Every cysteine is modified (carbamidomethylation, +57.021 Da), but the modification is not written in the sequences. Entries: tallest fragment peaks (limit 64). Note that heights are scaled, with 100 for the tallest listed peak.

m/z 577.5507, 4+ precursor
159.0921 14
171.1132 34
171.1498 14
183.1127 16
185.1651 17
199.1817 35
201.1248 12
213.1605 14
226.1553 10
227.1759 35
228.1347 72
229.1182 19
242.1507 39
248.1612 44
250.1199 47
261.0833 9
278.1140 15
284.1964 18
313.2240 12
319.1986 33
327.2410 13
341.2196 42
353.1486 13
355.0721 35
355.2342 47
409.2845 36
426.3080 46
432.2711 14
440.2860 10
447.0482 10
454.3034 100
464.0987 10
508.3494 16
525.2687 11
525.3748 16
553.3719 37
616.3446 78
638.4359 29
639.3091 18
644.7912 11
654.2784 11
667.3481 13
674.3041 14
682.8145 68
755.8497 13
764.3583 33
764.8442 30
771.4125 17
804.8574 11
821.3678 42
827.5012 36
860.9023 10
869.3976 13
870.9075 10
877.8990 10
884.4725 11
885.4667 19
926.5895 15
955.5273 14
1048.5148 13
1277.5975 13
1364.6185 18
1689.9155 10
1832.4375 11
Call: VAGLLVLNYSNDYNHW[+15.9949]LATK (65%); else VAGLLVLNYSNDYNH[+15.9949]WLATK (10%)
Positional isomers that this scan does not fully resolve.
Observed mass: 2306.174 Da
Marked peaks under the best match:
| m/z | ion |
|---|---|
| 159.0921 | immonium W |
| 171.1132 | b2 |
| 185.1651 | internal-LV-CO |
| 199.1817 | internal-LL-CO |
| 213.1605 | internal-LV |
| 227.1759 | internal-LL |
| 228.1347 | b3 |
| 242.1507 | internal-AGL |
| 248.1612 | y2 |
| 250.1199 | internal-NY-CO |
| 278.1140 | internal-NY |
| 284.1964 | internal-GLL |
| 313.2240 | a4 |
| 319.1986 | y3 |
| 341.2196 | b4 |
| 355.2342 | internal-AGLL |
| 426.3080 | a5 |
| 440.2860 | internal-LVLN |
| 454.3034 | b5 |
| 525.3748 | a6 |
| 553.3719 | b6 |
| 616.3446 | y5-H2O |
| 639.3091 | y10^2 |
| 674.3041 | y11-NH3^2 |
| 682.8145 | y11^2 |
| 764.3583 | y12^2 |
| 771.4125 | y6 |
| 821.3678 | y13^2 |
| 869.3976 | y14-NH3^2 |
| 877.8990 | y14^2 |
| 885.4667 | y7 |
| 1048.5148 | y8 |
| 1277.5975 | y10 |
| 1364.6185 | y11 |

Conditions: Sample from Mus musculus. Sample conditions: material: primary hepatocytes; genotype: liver-specific Cluh knockout. For digestion, trypsin was used. Fragmentation: HCD; instrument: Q Exactive.